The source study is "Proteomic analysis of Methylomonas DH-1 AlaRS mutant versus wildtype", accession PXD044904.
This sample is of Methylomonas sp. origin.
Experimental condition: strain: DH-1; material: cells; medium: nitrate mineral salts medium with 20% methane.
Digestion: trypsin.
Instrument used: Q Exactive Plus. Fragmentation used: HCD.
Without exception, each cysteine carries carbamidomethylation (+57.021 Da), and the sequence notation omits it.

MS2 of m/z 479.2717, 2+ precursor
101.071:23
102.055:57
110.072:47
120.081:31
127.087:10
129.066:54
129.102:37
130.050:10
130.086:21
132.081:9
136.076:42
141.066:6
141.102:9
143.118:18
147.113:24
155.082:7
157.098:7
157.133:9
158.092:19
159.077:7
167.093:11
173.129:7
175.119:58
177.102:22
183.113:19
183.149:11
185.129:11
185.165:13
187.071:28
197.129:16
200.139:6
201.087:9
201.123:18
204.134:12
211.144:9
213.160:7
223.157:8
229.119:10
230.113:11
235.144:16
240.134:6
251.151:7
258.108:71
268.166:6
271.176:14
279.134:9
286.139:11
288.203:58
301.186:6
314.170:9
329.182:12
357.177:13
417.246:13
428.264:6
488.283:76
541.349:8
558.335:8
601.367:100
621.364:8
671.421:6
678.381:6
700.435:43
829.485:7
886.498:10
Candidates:
#1 AGEVIAELR [near certain, 99%]
Molecular formula: C41H72N12O14; Explained intensity: 61%; Bonds covered: 8 of 8; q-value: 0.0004; Observed mass: 956.529 Da; Order not fixed by the main ion series: none
Annotated peaks: 101.07 -> a_2, 102.06 -> imm. E, 129.07 -> b_2, 157.13 -> int IA-CO, 158.09 -> y_1-NH3, 159.08 -> int GE-CO, 175.12 -> y_1, 185.13 -> int IA, 185.17 -> int VI-CO, 187.07 -> int GE, 201.09 -> int AE, 201.12 -> int EV-CO, 213.16 -> int VI, 229.12 -> int EV, 230.11 -> a_3, 258.11 -> b_3, 271.18 -> y_2-NH3, 286.14 -> int GEV, 288.20 -> y_2, 301.19 -> y_5++, 314.17 -> int IAE, 329.18 -> a_4, 357.18 -> b_4, 417.25 -> y_3, 488.28 -> y_4, 601.37 -> y_5, 700.44 -> y_6, 829.49 -> y_7, 886.50 -> y_8